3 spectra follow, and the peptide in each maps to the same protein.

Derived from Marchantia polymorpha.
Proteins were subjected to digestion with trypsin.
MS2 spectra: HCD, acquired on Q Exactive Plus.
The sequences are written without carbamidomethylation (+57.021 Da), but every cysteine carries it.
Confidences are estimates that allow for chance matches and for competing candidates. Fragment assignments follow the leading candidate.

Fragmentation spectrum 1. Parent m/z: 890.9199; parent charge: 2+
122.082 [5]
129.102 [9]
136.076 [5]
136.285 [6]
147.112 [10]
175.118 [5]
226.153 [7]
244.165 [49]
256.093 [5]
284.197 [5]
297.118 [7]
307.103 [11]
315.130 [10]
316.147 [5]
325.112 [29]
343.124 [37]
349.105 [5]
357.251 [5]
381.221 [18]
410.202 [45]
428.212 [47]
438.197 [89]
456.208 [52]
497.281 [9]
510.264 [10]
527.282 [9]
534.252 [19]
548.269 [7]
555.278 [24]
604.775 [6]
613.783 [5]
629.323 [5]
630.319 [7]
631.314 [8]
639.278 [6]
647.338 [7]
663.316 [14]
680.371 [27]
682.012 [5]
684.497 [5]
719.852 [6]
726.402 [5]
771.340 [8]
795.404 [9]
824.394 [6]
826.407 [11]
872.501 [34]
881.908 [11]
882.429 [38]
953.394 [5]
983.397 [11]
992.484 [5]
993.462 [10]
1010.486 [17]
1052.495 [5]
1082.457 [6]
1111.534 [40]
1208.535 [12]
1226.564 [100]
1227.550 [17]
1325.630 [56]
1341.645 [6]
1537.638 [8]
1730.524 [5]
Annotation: 147.112 -> y1; 244.165 -> y2; 381.221 -> y3; 510.264 -> y4; 680.371 -> y6; 795.404 -> y7; 882.429 -> y8; 1010.486 -> y9; 1111.534 -> y10; 1226.564 -> y11; 613.783 -> y11++; 1325.630 -> y12; 663.316 -> y12++; 719.852 -> y13++; 256.093 -> b3; 343.124 -> b4; 456.208 -> b5; 555.278 -> b6; 771.340 -> b8; 129.102 -> y1-H2O; 226.153 -> y2-H2O; 992.484 -> y9-H2O; 993.462 -> y9-NH3; 1208.535 -> y11-H2O; 604.775 -> y11-H2O++; 826.407 -> y16-H2O++; 325.112 -> b4-H2O; 438.197 -> b5-H2O; 315.130 -> a4; 428.212 -> a5; 527.282 -> a6; 881.908 -> p-H2O++; 316.147 -> internal VDT
Putative peptide: [-17.0265]-QGSSIVDTQSDGIEHPK (prob. 99%)

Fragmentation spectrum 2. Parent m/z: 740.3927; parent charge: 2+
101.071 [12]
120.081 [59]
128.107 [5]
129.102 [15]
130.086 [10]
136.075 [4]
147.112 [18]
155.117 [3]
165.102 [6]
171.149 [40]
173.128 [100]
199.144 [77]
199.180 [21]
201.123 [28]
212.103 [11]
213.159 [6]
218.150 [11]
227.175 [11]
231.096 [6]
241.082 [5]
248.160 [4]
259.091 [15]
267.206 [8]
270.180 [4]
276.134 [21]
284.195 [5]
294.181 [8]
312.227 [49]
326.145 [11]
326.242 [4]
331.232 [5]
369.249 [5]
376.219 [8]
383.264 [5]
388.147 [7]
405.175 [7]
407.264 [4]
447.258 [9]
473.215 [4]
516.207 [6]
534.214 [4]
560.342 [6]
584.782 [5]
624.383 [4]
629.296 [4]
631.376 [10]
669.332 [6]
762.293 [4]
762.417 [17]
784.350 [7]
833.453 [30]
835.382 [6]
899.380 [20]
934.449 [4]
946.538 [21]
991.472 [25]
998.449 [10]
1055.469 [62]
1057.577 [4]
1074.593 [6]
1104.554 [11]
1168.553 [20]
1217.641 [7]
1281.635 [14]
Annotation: 147.112 -> y1; 294.181 -> y2; 407.264 -> y3; 669.332 -> y5; 784.350 -> y6; 899.380 -> y7; 998.449 -> y8; 1055.469 -> y9; 1168.553 -> y10; 584.782 -> y10++; 1281.635 -> y11; 199.144 -> b2; 312.227 -> b3; 129.102 -> y1-H2O; 130.086 -> y1-NH3; 835.382 -> y7-CH4SO; 934.449 -> y8-CH4SO; 991.472 -> y9-CH4SO; 1104.554 -> y10-CH4SO; 1217.641 -> y11-CH4SO; 171.149 -> a2; 199.180 -> internal LL-CO; 213.159 -> internal VL; 227.175 -> internal LL; 270.180 -> internal LGV; 284.195 -> internal LLG; 326.242 -> internal VLL; 383.264 -> internal VLLG; 120.081 -> F immonium
Putative peptide: VVLLGVDDM[+15.9949]DIFK (prob. 99%)
Probably co-isolated: EEFQLAMALAGATK, charge 2, m/z 740.38; its peaks: 248.160 -> y2; 259.091 -> b2; 376.219 -> y4; 447.258 -> y5; 534.214 -> b4; 560.342 -> y6; 631.376 -> y7; 762.417 -> y8; 833.453 -> y9; 946.538 -> y10; 1074.593 -> y11

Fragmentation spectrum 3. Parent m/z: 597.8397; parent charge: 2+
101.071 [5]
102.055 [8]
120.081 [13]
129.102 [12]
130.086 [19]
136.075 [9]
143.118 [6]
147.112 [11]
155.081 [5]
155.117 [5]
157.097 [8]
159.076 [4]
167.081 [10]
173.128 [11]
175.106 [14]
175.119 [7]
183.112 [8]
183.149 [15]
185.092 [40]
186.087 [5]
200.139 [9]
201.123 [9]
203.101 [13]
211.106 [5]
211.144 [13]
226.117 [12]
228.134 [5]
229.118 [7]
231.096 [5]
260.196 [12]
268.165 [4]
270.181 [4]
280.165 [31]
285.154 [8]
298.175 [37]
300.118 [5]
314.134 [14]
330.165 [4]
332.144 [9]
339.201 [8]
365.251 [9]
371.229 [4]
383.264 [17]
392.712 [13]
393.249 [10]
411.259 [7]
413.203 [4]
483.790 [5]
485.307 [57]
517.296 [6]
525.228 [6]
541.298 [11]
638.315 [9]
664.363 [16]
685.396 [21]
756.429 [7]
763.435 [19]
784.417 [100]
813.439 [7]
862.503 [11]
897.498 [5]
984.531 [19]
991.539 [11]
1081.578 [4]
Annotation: 147.112 -> y1; 260.196 -> y2; 485.307 -> y4; 784.417 -> y7; 392.712 -> y7++; 897.498 -> y8; 984.531 -> y9; 1081.578 -> y10; 541.298 -> y10++; 211.144 -> b2; 298.175 -> b3; 411.259 -> b4; 129.102 -> y1-H2O; 130.086 -> y1-NH3; 371.229 -> y3-NH3; 280.165 -> b3-H2O; 393.249 -> b4-H2O; 183.149 -> a2; 270.181 -> a3; 383.264 -> a4; 157.097 -> internal PS-CO; 167.081 -> internal PS-H2O; 173.128 -> internal SI-CO; 183.112 -> internal SI-H2O; 185.092 -> internal PS; 201.123 -> internal SI; 226.117 -> internal PQ; 300.118 -> internal PSD; 339.201 -> internal PQI; 413.203 -> internal IPSD; 525.228 -> internal PSDPQ; 638.315 -> internal PSDPQI; 101.071 -> Q immonium
Putative peptide: LPSIPSDPQIK (prob. 99%)
Probably co-isolated: TTEVVFEQLK, charge 2, m/z 597.32; its peaks: 203.101 -> b2; 332.144 -> b3; 517.296 -> y4; 664.363 -> y5; 763.435 -> y6; 862.503 -> y7; 991.539 -> y8

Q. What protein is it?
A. alpha,alpha-trehalose-phosphate synthase (UDP-forming) (AXG93_2852s1030, A0A176WKJ3).

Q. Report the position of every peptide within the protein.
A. VVLLGVDDMDIFK (331-343), QGSSIVDTQSDGIEHPK (451-467), LPSIPSDPQIK (856-866).

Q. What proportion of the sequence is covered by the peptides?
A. 5% (41 of 886 residues).